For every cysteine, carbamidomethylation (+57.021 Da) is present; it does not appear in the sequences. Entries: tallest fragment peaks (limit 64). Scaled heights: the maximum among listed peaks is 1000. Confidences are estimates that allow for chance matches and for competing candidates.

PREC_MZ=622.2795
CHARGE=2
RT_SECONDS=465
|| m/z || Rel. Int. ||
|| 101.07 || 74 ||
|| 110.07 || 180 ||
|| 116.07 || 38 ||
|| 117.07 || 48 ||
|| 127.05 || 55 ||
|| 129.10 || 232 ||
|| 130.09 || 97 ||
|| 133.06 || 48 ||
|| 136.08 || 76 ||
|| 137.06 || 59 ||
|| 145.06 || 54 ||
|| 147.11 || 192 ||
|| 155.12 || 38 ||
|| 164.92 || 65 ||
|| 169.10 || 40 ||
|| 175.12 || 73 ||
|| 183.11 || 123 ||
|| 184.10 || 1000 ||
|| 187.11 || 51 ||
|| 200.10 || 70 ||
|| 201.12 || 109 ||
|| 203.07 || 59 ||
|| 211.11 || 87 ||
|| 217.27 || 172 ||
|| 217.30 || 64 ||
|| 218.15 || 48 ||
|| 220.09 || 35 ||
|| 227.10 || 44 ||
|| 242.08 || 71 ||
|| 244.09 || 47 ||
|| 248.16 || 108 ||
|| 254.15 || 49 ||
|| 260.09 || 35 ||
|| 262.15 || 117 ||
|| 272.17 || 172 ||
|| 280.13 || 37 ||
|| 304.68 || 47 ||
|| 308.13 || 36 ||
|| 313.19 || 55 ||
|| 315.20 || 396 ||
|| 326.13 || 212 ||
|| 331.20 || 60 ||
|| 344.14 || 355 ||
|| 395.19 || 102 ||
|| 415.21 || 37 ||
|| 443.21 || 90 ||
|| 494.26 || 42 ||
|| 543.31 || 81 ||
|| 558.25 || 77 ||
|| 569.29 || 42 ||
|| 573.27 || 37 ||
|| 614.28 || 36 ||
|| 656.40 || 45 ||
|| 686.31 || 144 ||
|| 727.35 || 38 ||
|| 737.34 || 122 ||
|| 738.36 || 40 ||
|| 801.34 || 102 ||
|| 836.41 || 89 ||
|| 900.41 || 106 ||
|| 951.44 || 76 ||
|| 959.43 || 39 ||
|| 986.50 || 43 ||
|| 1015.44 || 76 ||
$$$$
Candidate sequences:
  K[+100.0160]DVDGAYM[+15.9949]TK | 99%
Mods: succinylation on K1 and oxidation on M8
Elemental formula: C52H82N12O21S
Precursor mass error: +0.5 ppm
Backbone bonds with an ion: 6 of 9
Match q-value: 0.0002
Organism: Homo sapiens
Neutral mass: 1242.544 Da
Residues the ladder does not order: D4-Y7
Peak labels: 129.10 is y1-H2O | 130.09 is y1-NH3 | 136.08 is imm. Y | 147.11 is y1 | 201.12 is a1 | 244.09 is int(DGA) | 248.16 is y2 | 326.13 is b2-H2O | 331.20 is y3-CH4SO | 344.14 is b2 | 395.19 is y3 | 415.21 is a3 | 443.21 is b3 | 494.26 is y4-CH4SO | 737.34 is y7-CH4SO | 801.34 is y7 | 836.41 is y8-CH4SO | 900.41 is y8 | 951.44 is y9-CH4SO | 1015.44 is y9

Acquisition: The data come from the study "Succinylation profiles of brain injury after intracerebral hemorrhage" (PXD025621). organism=Mus musculus. Experimental condition: strain: C57BL/6; material: brain tissue; treatment: sham (saline injection); time: 3 days after surgery; extract: succinyllysine-enriched peptides. Enzyme: trypsin. Recorded with HCD fragmentation (instrument: Q Exactive HF).